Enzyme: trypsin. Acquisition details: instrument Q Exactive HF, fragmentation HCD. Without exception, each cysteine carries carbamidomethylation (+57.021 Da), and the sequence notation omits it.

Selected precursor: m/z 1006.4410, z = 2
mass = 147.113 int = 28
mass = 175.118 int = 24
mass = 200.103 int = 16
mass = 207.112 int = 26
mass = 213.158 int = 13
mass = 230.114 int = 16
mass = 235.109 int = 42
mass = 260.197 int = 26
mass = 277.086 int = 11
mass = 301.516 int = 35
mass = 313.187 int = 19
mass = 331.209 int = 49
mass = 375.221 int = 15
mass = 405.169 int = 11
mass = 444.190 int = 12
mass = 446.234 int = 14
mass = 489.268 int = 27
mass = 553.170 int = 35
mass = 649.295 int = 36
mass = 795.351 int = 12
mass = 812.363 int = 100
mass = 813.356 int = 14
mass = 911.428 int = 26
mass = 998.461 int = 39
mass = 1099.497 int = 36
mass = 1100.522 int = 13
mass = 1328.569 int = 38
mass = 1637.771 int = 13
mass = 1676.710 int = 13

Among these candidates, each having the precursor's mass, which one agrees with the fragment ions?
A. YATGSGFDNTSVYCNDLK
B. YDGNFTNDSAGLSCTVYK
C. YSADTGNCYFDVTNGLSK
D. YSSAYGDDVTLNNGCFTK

Choice A, YATGSGFDNTSVYCNDLK.

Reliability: confident, 99%
Peak labels: {"y6": 812.363, "b2": 235.109, "y8": 998.461, "y11": 1328.569, "y5": 649.295, "y9": 1099.497, "int. YCND": 553.170, "y1": 147.113, "y4": 489.268, "a2": 207.112, "y2": 260.197, "y7": 911.428, "int. ATG": 230.114, "y3": 375.221, "y15": 1676.710}